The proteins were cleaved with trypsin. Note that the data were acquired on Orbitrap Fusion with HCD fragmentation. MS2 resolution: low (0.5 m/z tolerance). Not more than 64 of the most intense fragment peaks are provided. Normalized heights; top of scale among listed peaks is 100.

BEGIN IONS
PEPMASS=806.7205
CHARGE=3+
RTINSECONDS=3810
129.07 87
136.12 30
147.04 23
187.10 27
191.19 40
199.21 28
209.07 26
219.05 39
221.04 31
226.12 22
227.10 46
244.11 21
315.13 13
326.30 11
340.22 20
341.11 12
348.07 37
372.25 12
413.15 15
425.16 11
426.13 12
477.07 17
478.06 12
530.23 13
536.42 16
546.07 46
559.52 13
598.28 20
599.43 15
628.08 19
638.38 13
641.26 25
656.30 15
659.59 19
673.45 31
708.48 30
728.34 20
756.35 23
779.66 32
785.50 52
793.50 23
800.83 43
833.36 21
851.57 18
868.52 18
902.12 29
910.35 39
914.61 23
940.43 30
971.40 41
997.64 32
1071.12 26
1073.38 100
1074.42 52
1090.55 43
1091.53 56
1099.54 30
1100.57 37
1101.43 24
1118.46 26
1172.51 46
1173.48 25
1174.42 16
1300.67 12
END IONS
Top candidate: M[+15.9949]ASELLDVQDKVYTRDLFGSD (confidence 90%)
Formula: C104H164N26O38S | Monoisotopic mass: 2417.1421 Da | Error: -1.0 ppm | Matched intensity: 41% | Bond coverage: 9 of 20 | Neutral mass: 2417.140 Da
Ions assigned: 1073.38 y9; 1074.42 y9 M+1; 1172.51 y10; 1090.55 b19-18^2; 800.83 p-18^3; 191.19 a2; 910.35 y8; 219.05 b2; 1100.57 y19^2; 997.64 b17^2; 673.45 b12^2; 221.04 y2; 708.48 y12^2; 1099.54 b19^2; 136.12 Imm-Y; 1071.12 b18^2; 1118.46 b10; 1173.48 y10 M+1; 530.23 b5-18; 1300.67 y11; 425.16 y4